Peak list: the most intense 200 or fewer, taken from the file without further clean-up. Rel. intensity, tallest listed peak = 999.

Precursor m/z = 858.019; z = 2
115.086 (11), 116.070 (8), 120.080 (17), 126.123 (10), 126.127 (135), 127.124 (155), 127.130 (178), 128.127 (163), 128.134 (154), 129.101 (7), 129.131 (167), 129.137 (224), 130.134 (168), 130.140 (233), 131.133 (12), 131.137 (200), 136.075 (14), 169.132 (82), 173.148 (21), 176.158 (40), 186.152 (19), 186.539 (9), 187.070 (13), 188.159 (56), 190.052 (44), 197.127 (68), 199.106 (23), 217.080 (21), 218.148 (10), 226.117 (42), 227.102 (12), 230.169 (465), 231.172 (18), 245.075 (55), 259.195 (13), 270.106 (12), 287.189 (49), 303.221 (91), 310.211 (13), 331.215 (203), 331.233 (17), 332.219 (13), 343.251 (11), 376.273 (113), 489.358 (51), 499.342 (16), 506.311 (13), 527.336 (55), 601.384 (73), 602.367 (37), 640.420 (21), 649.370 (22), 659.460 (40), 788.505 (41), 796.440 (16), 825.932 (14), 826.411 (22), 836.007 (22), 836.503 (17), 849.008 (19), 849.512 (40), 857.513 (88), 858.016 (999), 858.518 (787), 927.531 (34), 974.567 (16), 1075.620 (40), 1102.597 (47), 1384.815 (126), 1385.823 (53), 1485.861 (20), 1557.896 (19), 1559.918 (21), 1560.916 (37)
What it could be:
1) [+229.1629]-TPVLTADEGILK[+229.1629] (near certain)
PTMs: a TMT 6/10/11-plex tag on the N-terminus and a TMT 6/10/11-plex tag on K12; Elemental formula: C72[13C]8H137N15[15N]2O23; Intensity explained: 82%; Backbone bonds with an ion: 8 of 11; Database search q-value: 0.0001; Observed mass: 1714.023 Da; Order not shown by the fragments: P2-V3, A6-D7, G9-I10
Fragment matches: 126.123 -> reporter | 126.127 -> reporter | 127.124 -> reporter | 127.130 -> reporter | 128.127 -> reporter | 128.134 -> reporter | 129.131 -> reporter | 129.137 -> reporter | 130.134 -> reporter | 130.140 -> reporter | 131.133 -> reporter | 131.137 -> reporter | 230.169 -> tag ion | 231.172 -> tag ion+i | 303.221 -> a1 | 310.211 -> int(PVL) | 331.215 -> b1 | 332.219 -> b1+i | 376.273 -> y1 | 489.358 -> y2 | 499.342 -> a3 | 527.336 -> b3 | 640.420 -> b4 | 659.460 -> y4 | 788.505 -> y5 | 849.008 -> p-H2O²⁺ | 849.512 -> p-NH3²⁺ | 858.016 -> p²⁺ | 858.518 -> p²⁺+i | 927.531 -> b7 | 974.567 -> y7 | 1075.620 -> y8 | 1384.815 -> y11 | 1385.823 -> y11+i

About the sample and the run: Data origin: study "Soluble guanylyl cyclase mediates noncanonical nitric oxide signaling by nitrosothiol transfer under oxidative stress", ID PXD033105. The study covers Mus musculus and Rattus norvegicus. Digestion enzyme: trypsin. Instrument | Q Exactive HF.